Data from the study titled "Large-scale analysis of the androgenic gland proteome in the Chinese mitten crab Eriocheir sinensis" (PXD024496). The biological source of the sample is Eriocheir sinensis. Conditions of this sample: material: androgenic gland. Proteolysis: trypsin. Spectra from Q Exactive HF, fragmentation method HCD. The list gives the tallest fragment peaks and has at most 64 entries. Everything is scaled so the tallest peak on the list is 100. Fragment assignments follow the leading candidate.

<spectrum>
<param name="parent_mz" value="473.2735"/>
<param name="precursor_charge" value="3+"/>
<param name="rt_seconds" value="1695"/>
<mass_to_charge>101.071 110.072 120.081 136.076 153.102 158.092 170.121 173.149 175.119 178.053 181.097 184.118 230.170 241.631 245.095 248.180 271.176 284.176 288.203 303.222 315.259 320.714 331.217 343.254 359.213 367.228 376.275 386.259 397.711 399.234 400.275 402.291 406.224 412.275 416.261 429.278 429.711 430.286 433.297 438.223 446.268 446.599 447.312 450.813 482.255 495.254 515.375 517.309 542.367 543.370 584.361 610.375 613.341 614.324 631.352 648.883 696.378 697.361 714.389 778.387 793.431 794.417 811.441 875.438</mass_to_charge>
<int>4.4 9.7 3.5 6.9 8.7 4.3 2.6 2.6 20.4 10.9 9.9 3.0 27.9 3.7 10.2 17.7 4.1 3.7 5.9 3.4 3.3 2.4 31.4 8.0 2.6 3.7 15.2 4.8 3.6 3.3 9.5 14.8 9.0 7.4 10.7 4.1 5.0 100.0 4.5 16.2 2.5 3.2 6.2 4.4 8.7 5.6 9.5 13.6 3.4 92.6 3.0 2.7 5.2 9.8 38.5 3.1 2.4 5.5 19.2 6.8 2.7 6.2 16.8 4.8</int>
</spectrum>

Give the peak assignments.
  175.119 y1 +R
  288.203 y2 +I
  416.261 y3 +Q
  517.309 y4 +T
  631.352 y5 +N
  778.387 y6 +M(+15.99)
  875.438 y7 +P
  438.223 y7++
  331.217 b1 +(+229.16)-T
  430.286 b2 +V
  543.370 b3 +L
  158.092 y1-NH3
  271.176 y2-NH3
  399.234 y3-NH3
  613.341 y5-H2O
  614.324 y5-NH3
  714.389 y6-CH4SO
  811.441 y7-CH4SO
  406.224 y7-CH4SO++
  429.711 y7-NH3++
  412.275 b2-H2O
  303.222 a1
  402.291 a2
  515.375 a3
  245.095 internal-PM(+15.99)
  101.071 Imm-Q
  230.170 cleaved tag

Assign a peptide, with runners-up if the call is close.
{"(+229.16)-TVLPM(+15.99)NTQIR": 0.99}

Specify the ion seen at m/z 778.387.
m/z 778.387 represents y6, namely the last 6 residues (MNTQIR), charge 1+.

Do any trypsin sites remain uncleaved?
Missed cleavages: none.

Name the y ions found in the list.
y1, y2, y3, y4, y5, y6 and y7.